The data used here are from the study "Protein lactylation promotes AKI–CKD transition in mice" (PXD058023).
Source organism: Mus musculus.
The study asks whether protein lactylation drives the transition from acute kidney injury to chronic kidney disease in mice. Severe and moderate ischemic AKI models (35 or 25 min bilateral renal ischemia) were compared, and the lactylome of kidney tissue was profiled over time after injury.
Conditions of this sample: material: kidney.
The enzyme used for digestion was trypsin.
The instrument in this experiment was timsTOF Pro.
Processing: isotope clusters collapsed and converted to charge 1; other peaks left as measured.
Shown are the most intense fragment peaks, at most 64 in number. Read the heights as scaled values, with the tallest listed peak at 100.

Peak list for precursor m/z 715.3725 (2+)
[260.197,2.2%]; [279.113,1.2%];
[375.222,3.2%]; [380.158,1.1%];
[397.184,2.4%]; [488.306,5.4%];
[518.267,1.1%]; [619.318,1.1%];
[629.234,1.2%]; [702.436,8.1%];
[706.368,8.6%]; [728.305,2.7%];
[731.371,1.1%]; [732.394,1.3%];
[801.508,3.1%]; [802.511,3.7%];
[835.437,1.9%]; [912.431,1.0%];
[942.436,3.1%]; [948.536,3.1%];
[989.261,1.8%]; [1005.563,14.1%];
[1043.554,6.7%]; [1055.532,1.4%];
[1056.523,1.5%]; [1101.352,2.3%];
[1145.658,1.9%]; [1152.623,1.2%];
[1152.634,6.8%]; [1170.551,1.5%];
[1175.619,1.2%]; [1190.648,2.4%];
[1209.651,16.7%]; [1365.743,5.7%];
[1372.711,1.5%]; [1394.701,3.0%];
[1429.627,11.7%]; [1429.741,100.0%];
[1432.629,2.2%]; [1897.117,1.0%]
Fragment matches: y2+ +LK 260.197, y3+ +D 375.222, y4+ +I 488.306, y5+ +K(hib) 702.436, y6+ +V 801.508, y7+ +M(ox) 948.536, y8+ +G 1005.563, y9+ +F 1152.634, y10+ +G 1209.651, y11+ +Y 1372.711, b6+ 629.234, b7+ +V 728.305, b8+ +K(hib) 942.436, b9+ +I 1055.532, b10+ +D 1170.551, y10-CH4SO+ 1145.658, parent-H2O++ 706.368, parent+ 1429.741, int(GM(ox)VK(hib)) 518.267
Proposed peptide: GYGFGM(ox)VK(hib)IDLK
Chance of being right: 0.90
Calculated monoisotopic mass: 1428.7323 Da
Mass error: -1.3 ppm
Explained intensity: 77%
Species: Mus musculus
Stretches of unproven order: L11-K12